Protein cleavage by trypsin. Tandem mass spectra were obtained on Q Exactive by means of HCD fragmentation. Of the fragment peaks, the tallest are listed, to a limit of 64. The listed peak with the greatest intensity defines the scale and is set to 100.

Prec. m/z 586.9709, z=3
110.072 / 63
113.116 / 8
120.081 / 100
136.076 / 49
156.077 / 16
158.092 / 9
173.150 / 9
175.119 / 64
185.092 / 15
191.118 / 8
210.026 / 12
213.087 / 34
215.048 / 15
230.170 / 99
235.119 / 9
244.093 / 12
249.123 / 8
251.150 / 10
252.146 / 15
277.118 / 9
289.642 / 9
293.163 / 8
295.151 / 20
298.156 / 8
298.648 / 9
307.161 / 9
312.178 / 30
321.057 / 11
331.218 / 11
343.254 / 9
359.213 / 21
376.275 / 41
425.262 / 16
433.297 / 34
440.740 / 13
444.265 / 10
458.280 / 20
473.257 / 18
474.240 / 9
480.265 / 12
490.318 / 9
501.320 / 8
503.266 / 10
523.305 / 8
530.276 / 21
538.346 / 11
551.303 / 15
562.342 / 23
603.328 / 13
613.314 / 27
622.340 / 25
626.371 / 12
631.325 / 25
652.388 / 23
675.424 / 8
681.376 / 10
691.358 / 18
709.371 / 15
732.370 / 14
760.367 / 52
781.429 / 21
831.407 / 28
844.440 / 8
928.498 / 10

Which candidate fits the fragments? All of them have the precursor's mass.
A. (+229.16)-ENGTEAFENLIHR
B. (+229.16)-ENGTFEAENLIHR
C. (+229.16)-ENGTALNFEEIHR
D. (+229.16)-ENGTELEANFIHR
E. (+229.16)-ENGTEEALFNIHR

Option: A; peptide: (+229.16)-ENGTEAFENLIHR. Matching b and y ions: 13 for A, 10 for B, 7 for C, 8 for D and 8 for E.

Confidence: almost certain
Annotation:
110.072 imm(H)
120.081 imm(F)
158.092 y1-NH3
175.119 y1
230.170 whole tag
244.093 internal EN
249.123 internal FE-CO
251.150 internal IH
277.118 internal FE
295.151 y2-NH3
312.178 y2
331.218 a1
359.213 b1
425.262 y3
473.257 b2
530.276 b3
538.346 y4
603.328 a4
613.314 b4-H2O
631.325 b4
652.388 y5
732.370 a5
760.367 b5
781.429 y6
831.407 b6
928.498 y7